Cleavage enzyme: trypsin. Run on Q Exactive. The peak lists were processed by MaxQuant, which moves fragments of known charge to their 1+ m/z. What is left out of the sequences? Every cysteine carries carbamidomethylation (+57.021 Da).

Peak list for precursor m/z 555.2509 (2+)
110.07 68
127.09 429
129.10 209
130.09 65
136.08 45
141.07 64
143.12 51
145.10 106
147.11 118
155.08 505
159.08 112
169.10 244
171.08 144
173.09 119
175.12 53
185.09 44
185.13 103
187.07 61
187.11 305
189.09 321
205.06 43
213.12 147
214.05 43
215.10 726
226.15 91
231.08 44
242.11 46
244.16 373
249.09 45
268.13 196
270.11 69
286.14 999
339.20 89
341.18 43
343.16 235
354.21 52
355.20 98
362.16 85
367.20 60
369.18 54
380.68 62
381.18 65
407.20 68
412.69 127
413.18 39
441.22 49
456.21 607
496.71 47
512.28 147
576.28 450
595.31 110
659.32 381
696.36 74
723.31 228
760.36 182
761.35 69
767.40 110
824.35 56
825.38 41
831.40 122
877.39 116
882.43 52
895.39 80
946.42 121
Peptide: VDATM[Oxidation]GM[Oxidation]QPK
Certainty: 99%
Molecular formula: C44H76N12O17S2; Monoisotopic mass: 1108.4893 Da; Error: -1.8 ppm; Observed mass: 1108.487 Da; Residues the ladder does not order: V1-D2, G6-Q8
What each peak is:
110.07 68 unassigned
127.09 429 unassigned
129.10 209 y1-H2O
130.09 65 y1-NH3
136.08 45 unassigned
141.07 64 unassigned
143.12 51 unassigned
145.10 106 AT-CO internal
147.11 118 y1
155.08 505 AT-H2O internal
159.08 112 DA-CO internal
169.10 244 unassigned
171.08 144 unassigned
173.09 119 AT internal
175.12 53 unassigned
185.09 44 unassigned
185.13 103 unassigned
187.07 61 DA internal
187.11 305 a2
189.09 321 unassigned
205.06 43 M[Oxidation]G internal
213.12 147 unassigned
214.05 43 unassigned
215.10 726 b2
226.15 91 y2-H2O
231.08 44 TM[Oxidation]-H2O internal
242.11 46 unassigned
244.16 373 y2
249.09 45 TM[Oxidation] internal
268.13 196 b3-H2O
270.11 69 unassigned
286.14 999 b3
339.20 89 unassigned
341.18 43 unassigned
343.16 235 unassigned
354.21 52 y3-H2O
355.20 98 y3-NH3
362.16 85 y6++
367.20 60 unassigned
369.18 54 b4-H2O
380.68 62 y7-CH4SO++
381.18 65 unassigned
407.20 68 unassigned
412.69 127 y7++
413.18 39 unassigned
441.22 49 unassigned
456.21 607 unassigned
496.71 47 y9-H2O++
512.28 147 y5-CH4SO
576.28 450 y5
595.31 110 unassigned
659.32 381 y6-CH4SO
696.36 74 unassigned
723.31 228 y6
760.36 182 y7-CH4SO
761.35 69 unassigned
767.40 110 unassigned
824.35 56 y7
825.38 41 unassigned
831.40 122 y8-CH4SO
877.39 116 y8-H2O
882.43 52 unassigned
895.39 80 y8
946.42 121 unassigned